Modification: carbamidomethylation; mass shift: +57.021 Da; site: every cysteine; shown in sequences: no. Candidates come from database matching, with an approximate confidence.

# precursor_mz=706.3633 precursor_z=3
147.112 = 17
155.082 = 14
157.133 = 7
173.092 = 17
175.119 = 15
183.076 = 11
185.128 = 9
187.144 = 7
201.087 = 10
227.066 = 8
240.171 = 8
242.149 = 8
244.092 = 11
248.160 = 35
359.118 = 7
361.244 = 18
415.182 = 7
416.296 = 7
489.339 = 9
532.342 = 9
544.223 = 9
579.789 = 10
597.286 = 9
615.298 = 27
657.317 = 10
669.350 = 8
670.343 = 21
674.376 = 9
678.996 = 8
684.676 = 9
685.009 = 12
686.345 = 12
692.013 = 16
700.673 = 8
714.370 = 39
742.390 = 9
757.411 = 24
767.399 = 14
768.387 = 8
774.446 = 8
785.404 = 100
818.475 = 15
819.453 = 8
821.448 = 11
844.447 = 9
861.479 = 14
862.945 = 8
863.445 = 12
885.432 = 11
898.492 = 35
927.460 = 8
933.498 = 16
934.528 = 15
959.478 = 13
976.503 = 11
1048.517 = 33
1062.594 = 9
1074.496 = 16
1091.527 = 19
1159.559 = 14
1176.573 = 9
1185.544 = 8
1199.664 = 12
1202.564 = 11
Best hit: KLEEDVAIQDDSNQK[Carbamyl]LTK (confidence 90%)
Modifications: carbamylation on K15; Precursor error: +1.5 ppm; Intensity explained: 52%; Bonds covered: 12 of 17; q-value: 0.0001
Peak annotations: 147.11 y1, 157.13 AI-CO internal, 185.13 AI internal, 242.15 IQ internal, 244.09 QD internal, 248.16 y2, 359.12 QDD internal, 361.24 y3, 415.18 EDVA internal, 532.34 y4, 597.29 b5-H2O, 615.30 b5, 714.37 b6, 757.41 a7, 767.40 b7-H2O, 774.45 y6, 785.40 b7, 844.45 y7-NH3, 861.48 y7, 898.49 b8, 959.48 y8-NH3, 976.50 y8, 1074.50 y9-NH3, 1091.53 y9, 1202.56 y10-NH3

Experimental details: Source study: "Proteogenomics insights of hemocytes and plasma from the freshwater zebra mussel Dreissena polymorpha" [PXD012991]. Taxonomy: Dreissena polymorpha. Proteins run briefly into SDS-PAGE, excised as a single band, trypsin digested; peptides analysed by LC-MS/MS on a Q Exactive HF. Digestion was done with trypsin.